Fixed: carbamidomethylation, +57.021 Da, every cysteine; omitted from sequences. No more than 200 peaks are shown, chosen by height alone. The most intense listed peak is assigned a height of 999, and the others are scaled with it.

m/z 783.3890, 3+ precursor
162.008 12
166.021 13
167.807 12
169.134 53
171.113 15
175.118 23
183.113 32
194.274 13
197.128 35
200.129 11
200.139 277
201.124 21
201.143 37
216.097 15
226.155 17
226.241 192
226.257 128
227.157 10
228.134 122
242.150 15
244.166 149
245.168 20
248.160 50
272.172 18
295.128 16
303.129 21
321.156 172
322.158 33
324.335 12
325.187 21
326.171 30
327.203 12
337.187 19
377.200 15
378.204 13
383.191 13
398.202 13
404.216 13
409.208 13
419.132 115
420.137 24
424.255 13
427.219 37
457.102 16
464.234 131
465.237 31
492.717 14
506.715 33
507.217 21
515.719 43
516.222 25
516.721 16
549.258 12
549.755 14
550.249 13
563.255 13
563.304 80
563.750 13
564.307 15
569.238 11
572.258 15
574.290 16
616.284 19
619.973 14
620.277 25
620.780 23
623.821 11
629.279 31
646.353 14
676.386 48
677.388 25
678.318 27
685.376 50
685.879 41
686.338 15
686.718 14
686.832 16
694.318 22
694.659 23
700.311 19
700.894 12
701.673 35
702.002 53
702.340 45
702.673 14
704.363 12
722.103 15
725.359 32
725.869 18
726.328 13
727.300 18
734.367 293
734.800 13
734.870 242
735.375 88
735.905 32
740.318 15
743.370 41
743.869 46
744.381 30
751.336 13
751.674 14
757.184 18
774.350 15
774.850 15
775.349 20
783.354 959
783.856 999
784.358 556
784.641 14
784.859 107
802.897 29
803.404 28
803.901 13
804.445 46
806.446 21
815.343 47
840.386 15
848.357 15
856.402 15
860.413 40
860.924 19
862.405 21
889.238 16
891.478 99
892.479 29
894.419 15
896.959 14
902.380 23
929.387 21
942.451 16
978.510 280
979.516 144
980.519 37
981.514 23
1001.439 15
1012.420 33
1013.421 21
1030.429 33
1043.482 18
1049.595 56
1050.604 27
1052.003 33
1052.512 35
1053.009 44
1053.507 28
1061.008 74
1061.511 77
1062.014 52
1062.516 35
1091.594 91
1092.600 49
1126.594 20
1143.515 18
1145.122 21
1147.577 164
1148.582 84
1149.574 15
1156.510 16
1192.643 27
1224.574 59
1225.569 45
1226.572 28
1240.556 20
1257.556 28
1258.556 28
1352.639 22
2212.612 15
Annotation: 248.160 [y2], 377.200 [y3], 464.234 [y4], 563.304 [y5], 676.386 [y6], 804.445 [y7], 891.478 [y8], 978.510 [y9], 1091.594 [y10], 1192.643 [y11], 1061.008 [y20 2+], 228.134 [b2], 325.187 [b3], 424.255 [b4], 856.402 [b8], 1156.510 [b11], 1257.556 [b12], 1052.003 [y20-H2O 2+], 1352.639 [b13-H2O], 200.139 [a2], 303.129 [internal SSQ], 326.171 [internal PVE], 427.219 [internal PVET], 629.279 [internal PVETSD], 201.143 [a2 iso1], 465.237 [y4 iso1], 564.307 [y5 iso1], 677.388 [y6 iso1], 892.479 [y8 iso1], 979.516 [y9 iso1], 980.519 [y9 iso2], 981.514 [y9 iso3], 1052.512 [y20-H2O 2+ iso1], 1053.009 [y20-H2O 2+ iso2], 1053.507 [y20-H2O 2+ iso3], 1061.511 [y20 2+ iso1], 1062.014 [y20 2+ iso2], 1062.516 [y20 2+ iso3], 1092.600 [y10 iso1], 1258.556 [b12 iso1]
Matches:
1. NLPVETSDADNTLSSQLVSETK [confident]
Theoretical neutral mass: 2347.1391 Da
Mass error: +2.6 ppm
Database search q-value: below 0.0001
Observed mass: 2347.145 Da
Residues whose order the peaks leave open: N1-L2, E5-D8, A9-N11, T21-K22

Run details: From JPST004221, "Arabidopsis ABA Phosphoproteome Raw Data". The sample comes from Arabidopsis thaliana. Sample details: strain: Col-0; genotype: wild type; material: root; treatment: abscisic acid (ABA); dose: 50 µM; time: 0 min; extract: phosphopeptide enrichment (HAMMOC). The peptides come from proteins digested with trypsin. The instrument was Q Exactive, and the fragmentation method was HCD.